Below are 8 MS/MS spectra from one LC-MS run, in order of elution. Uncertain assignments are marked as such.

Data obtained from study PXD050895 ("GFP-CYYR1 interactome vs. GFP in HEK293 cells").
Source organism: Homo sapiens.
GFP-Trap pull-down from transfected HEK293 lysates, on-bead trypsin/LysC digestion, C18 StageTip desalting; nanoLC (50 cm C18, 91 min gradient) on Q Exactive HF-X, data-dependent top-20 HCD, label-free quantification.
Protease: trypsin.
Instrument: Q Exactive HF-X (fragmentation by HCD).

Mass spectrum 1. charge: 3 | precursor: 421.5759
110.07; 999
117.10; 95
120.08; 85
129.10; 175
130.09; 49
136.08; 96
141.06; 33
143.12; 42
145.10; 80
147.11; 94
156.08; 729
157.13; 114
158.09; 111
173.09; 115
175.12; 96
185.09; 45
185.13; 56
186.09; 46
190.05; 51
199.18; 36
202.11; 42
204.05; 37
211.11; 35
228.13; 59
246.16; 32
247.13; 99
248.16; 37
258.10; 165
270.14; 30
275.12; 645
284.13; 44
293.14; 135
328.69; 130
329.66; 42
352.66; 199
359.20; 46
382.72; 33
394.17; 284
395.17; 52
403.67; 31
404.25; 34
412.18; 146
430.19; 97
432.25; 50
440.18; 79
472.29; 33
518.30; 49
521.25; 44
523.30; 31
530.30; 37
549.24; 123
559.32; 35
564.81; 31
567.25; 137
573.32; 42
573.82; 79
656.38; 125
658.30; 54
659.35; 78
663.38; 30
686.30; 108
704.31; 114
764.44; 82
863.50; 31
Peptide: VQTAVTMKGVTK
P(correct): 90%
Alternative assignments: none
PTMs: none
Monoisotopic mass: 1261.7064 Da
Bonds covered: 7 of 11
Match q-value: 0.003
Order not fixed by the main ion series: V1-Q2, T3-A4, M7-K8, G9-V10
Annotation: y1 147.11, y2 248.16, y4 404.25, y6 663.38, y7 764.44, y7 2+ 382.72, y8 863.50, y8 2+ 432.25, y10 2+ 518.30, b2 228.13, y1-H2O 129.10, y1-NH3 130.09, y11-H2O 2+ 573.32, y11-NH3 2+ 573.82, b2-NH3 211.11

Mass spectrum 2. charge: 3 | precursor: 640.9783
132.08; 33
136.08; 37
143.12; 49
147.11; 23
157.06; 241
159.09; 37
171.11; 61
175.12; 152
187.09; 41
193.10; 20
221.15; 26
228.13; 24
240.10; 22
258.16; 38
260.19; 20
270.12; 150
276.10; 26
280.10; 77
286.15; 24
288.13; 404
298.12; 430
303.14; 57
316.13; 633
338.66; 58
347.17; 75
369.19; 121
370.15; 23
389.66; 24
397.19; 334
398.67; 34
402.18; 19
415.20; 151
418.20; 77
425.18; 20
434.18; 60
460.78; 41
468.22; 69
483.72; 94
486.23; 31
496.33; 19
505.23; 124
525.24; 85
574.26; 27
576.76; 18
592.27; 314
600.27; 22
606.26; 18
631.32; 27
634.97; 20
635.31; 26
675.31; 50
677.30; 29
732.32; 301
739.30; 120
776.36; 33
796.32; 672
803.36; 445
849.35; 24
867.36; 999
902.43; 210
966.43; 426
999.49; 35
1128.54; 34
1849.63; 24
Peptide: QQTQHAVEGDCDIHVLK
P(correct): 90%
Alternative assignments: none
PTMs: none
Monoisotopic mass: 1919.9160 Da
Bonds covered: 6 of 16
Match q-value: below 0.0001
Order not fixed by the main ion series: Q1-Q4, H5-V7, G9-I13, H14-V15
Annotation: y1 147.11, y2 260.19, y4 496.33, y9 999.49, y10 1128.54, b4 486.23, b2-NH3 240.10, b4-H2O 468.22, b5-NH3 606.26, b5-H2O 2+ 303.14, b6-NH3 677.30, b6-H2O 2+ 338.66, b7-NH3 776.36, precursor-H2O 3+ 634.97, precursor-NH3 3+ 635.31

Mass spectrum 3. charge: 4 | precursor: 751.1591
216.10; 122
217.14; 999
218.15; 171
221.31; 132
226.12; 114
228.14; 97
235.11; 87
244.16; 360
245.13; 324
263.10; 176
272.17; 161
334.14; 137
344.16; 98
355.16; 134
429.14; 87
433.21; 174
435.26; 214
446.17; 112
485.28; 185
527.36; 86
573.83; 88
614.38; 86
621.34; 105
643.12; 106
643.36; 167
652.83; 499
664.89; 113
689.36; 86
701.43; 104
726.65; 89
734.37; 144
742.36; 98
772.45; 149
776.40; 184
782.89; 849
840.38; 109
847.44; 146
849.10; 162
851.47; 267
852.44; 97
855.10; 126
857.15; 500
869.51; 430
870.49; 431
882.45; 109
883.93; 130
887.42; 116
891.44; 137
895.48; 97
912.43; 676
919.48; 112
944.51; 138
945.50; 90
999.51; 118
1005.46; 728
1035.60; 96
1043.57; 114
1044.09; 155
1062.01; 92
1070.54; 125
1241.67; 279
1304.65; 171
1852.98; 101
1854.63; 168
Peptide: VAFDPEQKPLHGVLKTPTSSPASSPLVAK
P(correct): 90%
Alternative assignments: none
PTMs: none
Monoisotopic mass: 3000.6284 Da
Bonds covered: 13 of 28
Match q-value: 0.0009
Order not fixed by the main ion series: V1-A2, P5-K8, P9-H11, G12-T16, P17-T18, P25-V27, A28-K29
Annotation: y2 218.15, y5 527.36, y6 614.38, y7 701.43, y8 772.45, y9 869.51, y9 2+ 435.26, y11 1043.57, y13 1241.67, y13 2+ 621.34, y18 2+ 870.49, y21 2+ 1044.09, y25 3+ 857.15, y26 3+ 895.48, y27 3+ 944.51, b4 433.21, y21-NH3 2+ 1035.60, internal AFD 334.14, internal PEQ 355.16

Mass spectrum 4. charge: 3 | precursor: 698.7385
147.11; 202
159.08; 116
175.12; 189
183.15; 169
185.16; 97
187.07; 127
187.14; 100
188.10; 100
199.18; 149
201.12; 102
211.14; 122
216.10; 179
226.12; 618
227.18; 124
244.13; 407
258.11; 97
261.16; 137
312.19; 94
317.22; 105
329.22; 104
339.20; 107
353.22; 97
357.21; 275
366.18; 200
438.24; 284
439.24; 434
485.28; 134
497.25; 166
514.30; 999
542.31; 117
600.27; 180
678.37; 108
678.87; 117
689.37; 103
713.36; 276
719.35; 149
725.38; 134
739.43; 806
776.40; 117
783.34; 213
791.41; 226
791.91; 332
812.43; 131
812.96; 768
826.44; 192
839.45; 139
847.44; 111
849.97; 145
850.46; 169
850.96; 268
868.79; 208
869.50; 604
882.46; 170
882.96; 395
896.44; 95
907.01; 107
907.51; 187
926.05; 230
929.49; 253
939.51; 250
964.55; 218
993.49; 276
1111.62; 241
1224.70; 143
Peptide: GSVLLFPSRPGLLKDPGVGGK
P(correct): 90%
Alternative assignments: none
PTMs: none
Monoisotopic mass: 2093.1997 Da
Bonds covered: 9 of 20
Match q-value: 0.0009
Order not fixed by the main ion series: G1-V3, P7-G11, L13-D15, P16-V18
Annotation: y1 147.11, y3 261.16, y6 514.30, y15 2+ 739.43, y16 2+ 812.96, y17 2+ 869.50, y18 2+ 926.05, b3 244.13, b4 357.21, b11 1111.62, b12 1224.70, b3-H2O 226.12, b4-H2O 339.20, a4 329.22

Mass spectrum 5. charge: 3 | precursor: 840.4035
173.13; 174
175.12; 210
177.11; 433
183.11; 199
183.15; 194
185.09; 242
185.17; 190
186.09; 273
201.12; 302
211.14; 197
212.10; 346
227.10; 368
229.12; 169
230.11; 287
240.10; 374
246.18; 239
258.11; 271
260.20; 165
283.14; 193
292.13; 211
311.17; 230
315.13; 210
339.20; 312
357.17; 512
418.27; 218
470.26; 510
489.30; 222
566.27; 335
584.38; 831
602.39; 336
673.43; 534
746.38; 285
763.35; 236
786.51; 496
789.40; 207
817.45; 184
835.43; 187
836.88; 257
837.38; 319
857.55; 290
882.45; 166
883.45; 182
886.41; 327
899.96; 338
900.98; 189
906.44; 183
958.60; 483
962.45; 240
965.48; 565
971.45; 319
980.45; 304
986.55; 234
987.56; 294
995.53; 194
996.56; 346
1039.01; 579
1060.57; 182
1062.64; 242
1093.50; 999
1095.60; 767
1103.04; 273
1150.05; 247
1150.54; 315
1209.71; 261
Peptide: GGAEQFMEETERSLHDAIMIVR
P(correct): 90%
Alternative assignments: none
PTMs: none
Monoisotopic mass: 2518.1944 Da
Bonds covered: 8 of 21
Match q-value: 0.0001
Order not fixed by the main ion series: G1-A3, E9-H15, D16-V21
Annotation: y1 175.12, y7 817.45, y14 2+ 835.43, y15 2+ 899.96, y16 2+ 965.48, y17 2+ 1039.01, y18 2+ 1103.04, b3 186.09, b4 315.13

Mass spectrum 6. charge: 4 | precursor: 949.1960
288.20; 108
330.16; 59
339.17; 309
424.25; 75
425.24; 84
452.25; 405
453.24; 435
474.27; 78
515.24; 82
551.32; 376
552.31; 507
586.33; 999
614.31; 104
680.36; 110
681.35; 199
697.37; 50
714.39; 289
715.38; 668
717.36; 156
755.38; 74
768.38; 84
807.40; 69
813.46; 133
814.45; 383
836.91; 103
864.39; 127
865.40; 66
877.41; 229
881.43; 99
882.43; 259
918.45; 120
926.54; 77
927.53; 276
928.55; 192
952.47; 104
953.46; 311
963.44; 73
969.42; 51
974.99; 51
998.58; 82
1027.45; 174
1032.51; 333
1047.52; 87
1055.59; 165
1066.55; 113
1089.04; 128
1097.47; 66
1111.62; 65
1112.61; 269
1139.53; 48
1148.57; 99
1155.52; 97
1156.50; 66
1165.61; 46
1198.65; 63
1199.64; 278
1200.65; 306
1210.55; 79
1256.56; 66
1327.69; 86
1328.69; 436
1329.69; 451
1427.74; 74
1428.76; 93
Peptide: FAEKEELM(+15.99)LVHSLEYIDLMETTQYM(+15.99)NEGELR
P(correct): 90%
Alternative assignments: none
PTMs: oxidation on M8 and oxidation on M25
Monoisotopic mass: 3792.7573 Da
Bonds covered: 12 of 30
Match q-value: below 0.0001
Order not fixed by the main ion series: F1-E14, M19-T21, N26-E27, G28-E29, L30-R31
Annotation: y2 288.20, y4 474.27, y6 717.36, y7 864.39, y8 1027.45, y9 1155.52, y10 1256.56, b14 2+ 836.91, b15 2+ 918.45, b16 2+ 974.99, b17 2+ 1032.51, b18 2+ 1089.04

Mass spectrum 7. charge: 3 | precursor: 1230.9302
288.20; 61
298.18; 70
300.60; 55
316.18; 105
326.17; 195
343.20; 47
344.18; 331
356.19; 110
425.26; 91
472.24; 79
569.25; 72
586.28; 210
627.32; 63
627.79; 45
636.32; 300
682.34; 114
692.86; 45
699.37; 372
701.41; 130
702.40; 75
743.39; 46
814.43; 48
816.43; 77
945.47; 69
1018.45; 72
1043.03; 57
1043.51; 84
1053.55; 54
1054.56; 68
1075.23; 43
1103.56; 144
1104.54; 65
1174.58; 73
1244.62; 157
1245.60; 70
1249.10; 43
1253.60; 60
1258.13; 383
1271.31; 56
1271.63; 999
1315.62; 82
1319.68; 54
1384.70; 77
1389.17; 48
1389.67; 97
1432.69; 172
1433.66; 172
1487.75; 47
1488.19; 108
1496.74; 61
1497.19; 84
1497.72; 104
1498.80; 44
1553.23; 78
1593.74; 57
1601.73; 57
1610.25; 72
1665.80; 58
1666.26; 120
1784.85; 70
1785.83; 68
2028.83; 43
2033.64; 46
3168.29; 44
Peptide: (+42.01)-STIQNLQSFDPFADATKGDDLLPAGTEDYIHIR
P(correct): 99%
Alternative assignments: none
PTMs: acetylation on the N-terminus
Monoisotopic mass: 3689.7849 Da
Bonds covered: 19 of 32
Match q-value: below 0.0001
Order not fixed by the main ion series: S1-I3, P11-D14, A15-K17, G18-L21, G25-T26, Y29-I30, I32-R33
Annotation: y2 288.20, y3 425.26, y5 701.41, y6 816.43, y7 945.47, y9 1103.56, y10 1174.58, y11 1271.63, y11 2+ 636.32, y12 1384.70, y12 2+ 692.86, y16 1784.85, y19 2+ 1043.03, y23 2+ 1258.13, y24 2+ 1315.62, y25 2+ 1389.17, y26 2+ 1432.69, y27 2+ 1496.74, y28 2+ 1553.23, y29 2+ 1610.25, b3 344.18, b4 472.24, b5 586.28, b6 699.37, y11-H2O 1253.60, y11-H2O 2+ 627.32, y23-H2O 2+ 1249.10, y27-NH3 2+ 1488.19, y30-NH3 2+ 1665.80, b3-H2O 326.17, b5-NH3 569.25, b6-NH3 682.34, b9-H2O 1043.51, a3 316.18, internal TIQ 343.20, internal IQN 356.19, y25 2+ M+1 1389.67

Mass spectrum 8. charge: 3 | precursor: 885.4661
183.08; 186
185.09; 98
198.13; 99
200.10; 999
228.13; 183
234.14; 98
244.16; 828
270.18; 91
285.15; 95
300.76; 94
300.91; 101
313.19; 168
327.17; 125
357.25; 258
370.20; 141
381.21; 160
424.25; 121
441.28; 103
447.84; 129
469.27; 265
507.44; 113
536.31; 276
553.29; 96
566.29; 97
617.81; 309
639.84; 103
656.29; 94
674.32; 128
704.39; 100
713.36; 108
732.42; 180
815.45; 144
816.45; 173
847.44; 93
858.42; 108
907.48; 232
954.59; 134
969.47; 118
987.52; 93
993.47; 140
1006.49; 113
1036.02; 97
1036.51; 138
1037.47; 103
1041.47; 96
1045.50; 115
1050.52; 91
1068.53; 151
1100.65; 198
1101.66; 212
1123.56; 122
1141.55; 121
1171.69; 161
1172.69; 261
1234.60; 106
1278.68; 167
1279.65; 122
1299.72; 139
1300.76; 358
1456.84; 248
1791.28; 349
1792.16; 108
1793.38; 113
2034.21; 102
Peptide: NNPVHTLTEVELLAFTSCLLSQPK
P(correct): 60%
Alternative assignments: none
Annotation: y2 244.16, y10 1123.56, b9 1006.49, b10 2+ 553.29, b11 1234.60, b11 2+ 617.81, y18-H2O 2+ 987.52